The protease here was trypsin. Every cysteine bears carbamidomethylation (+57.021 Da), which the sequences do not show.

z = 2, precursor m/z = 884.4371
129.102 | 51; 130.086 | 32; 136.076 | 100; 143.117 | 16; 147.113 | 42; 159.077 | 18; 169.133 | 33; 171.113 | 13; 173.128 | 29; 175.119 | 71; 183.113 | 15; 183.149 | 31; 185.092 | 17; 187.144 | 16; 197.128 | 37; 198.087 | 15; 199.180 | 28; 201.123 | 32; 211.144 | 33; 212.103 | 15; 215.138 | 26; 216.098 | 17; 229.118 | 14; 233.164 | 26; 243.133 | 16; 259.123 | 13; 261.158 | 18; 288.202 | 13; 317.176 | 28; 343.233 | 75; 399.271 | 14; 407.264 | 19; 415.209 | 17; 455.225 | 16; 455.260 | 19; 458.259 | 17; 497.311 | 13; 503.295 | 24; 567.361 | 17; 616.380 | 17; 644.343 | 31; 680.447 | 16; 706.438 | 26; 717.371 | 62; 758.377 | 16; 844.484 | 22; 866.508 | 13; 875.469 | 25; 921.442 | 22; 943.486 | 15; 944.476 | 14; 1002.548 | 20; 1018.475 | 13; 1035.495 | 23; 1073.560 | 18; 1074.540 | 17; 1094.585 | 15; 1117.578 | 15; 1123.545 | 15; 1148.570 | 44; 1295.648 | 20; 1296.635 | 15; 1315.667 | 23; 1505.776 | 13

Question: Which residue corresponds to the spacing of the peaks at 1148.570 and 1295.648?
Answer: The distance between the peaks is 147.078, which fits the residue mass of phenylalanine (F), 147.068.

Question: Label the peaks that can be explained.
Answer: immonium Y (136.08); y3 (343.23); y1-18 (129.10); y9 (1148.57); y1 (147.11); y1-17 (130.09); y5 (644.34); y8 (1035.50); y7 (921.44); y10 (1295.65); b2 (159.08); b3 (216.10); y4 (458.26); b6-18 (455.23); y6 (758.38); b3-18 (198.09); y8-17 (1018.48)

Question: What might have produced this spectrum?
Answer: ASGSGLFLNYNWDPVK (prob. 99%)

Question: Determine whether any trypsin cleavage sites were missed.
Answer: There are none.

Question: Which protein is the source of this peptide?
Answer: Mannosyl-glycoprotein endo-beta-N-acetylglucosaminidase (A0A3Q0KTF5), residues 237 to 252; the same sequence is also encoded elsewhere (other genes: 1).

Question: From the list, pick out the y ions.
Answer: y1, y3, y4, y5, y6, y7, y8, y9 and y10.